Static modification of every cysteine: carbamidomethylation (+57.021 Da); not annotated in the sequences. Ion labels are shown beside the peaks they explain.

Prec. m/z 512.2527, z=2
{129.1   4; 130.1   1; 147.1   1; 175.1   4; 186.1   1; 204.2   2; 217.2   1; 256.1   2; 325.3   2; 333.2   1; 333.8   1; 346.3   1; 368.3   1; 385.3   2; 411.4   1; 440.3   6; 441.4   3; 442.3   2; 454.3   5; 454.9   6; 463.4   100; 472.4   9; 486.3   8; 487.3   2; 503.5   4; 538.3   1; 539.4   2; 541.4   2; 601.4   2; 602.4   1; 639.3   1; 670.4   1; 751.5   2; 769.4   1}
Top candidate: not identified
Measured neutral mass: 1022.491 Da

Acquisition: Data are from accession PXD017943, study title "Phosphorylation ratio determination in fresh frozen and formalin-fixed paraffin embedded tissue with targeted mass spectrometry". Sampled organism(s): Homo sapiens. Conditions of this sample: material: fresh frozen brain tissue; clinical group: normal brain. MS/MS acquired on Orbitrap Fusion Lumos. The fragment scans are low resolution (about ±0.5 m/z).